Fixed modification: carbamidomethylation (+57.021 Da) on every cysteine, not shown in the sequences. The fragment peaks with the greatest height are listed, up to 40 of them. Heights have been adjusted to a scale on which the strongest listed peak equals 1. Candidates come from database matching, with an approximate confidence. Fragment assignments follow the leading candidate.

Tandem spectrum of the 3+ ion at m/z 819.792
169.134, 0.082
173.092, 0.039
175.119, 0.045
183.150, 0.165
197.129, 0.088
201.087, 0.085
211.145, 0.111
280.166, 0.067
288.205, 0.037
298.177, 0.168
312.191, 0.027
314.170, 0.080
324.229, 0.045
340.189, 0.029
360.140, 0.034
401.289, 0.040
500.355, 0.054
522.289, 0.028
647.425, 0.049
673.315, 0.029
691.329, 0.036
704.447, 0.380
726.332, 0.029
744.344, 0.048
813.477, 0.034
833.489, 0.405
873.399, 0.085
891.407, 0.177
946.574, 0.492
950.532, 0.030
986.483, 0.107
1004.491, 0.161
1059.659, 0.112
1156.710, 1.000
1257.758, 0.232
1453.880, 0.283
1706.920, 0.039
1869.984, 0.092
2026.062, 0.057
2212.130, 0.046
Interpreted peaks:
mz,ion
175.119,y1 +R
288.205,y2 +L
401.289,y3 +I
500.355,y4 +V
647.425,y5 +F
704.447,y6 +G
833.489,y7 +E
946.574,y8 +L
1059.659,y9 +I
1156.710,y10 +P
1257.758,y11 +T
1453.880,y13 +PV
201.087,b2 +AE
314.170,b3 +L
744.344,b7
891.407,b8 +F
1004.491,b9 +I
726.332,b7-H2O
873.399,b8-H2O
986.483,b9-H2O
173.092,a2
169.134,PV-CO internal
183.150,IP-CO internal
197.129,PV internal
211.145,IP internal
280.166,PVT-H2O internal
298.177,PVT internal
312.191,TPI internal
324.229,PIL internal
360.140,TEE internal
Proposed sequence: AELATEEFIPVTPILEGFVILR
ID confidence: near certain
Runners-up: none found
Modifications: none; Elemental formula: C116H185N25O33; Calculated monoisotopic mass: 2456.3567 Da; Matched intensity: 92%; Protein: 26S proteasome non-ATPase regulatory subunit 2 (psmd2, Q6PHK7); Position in protein: 869-890; Protein's organism: Danio rerio

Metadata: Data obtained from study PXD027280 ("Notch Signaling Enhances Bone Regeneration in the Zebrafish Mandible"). Sample species: Danio rerio. The study asks how Notch signaling affects bone regeneration after mandibular injury in zebrafish, using pharmacological Notch inhibition and conditional transgenic Notch stimulation. Proteomics of the regenerating mandible tissue was used to examine how Notch shapes the metabolic landscape of the callus. Recorded for this sample: material: regenerating mandible tissue. The proteins underwent trypsin digestion. Source instrument: Q Exactive HF. Fragments with a clear isotope pattern were recalculated as singly charged ions.